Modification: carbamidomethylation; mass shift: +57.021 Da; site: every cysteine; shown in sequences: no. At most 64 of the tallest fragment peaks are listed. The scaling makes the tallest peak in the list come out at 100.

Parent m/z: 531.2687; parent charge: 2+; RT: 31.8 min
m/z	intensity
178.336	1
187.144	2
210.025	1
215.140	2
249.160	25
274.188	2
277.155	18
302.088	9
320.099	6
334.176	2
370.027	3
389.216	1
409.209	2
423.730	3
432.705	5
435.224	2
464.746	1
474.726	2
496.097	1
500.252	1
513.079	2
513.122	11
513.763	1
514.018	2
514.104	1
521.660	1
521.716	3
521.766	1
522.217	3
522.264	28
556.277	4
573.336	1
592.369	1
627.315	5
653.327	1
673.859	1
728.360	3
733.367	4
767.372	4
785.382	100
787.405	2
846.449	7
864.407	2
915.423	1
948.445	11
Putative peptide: IYGTAFFDK
Reliability: almost certain, 99%
Modifications: none
Calculated monoisotopic mass: 1060.5229 Da
Protein: Threonine--tRNA ligase (thrS, P67584)
Taxon: Staphylococcus aureus
Precursor neutral mass: 1060.523 Da
Order not fixed by the main ion series: F7-D8
Explained peaks:
a2+: 249.16
b2+: 277.16
b3+: 334.18
y3+: 409.21
b4+: 435.22
y8++: 474.73
precursor-H2O++: 522.26
y4+: 556.28
y5+: 627.32
b6+: 653.33
y6+: 728.36
y7-H2O+: 767.37
y7+: 785.38
b8+: 915.42
y8+: 948.45

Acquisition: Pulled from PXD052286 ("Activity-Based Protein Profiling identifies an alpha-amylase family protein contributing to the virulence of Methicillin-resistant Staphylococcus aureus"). The sample was taken from Staphylococcus aureus. Recorded for this sample: strain: USA300 JE2; material: cells; medium: tryptic soy agar with 100 mM MgCl2; time: 24 h growth; extract: streptavidin enrichment of probe-labelled proteins. Cleaved with trypsin. Fragmentation was carried out by CID, with LTQ Orbitrap as the instrument.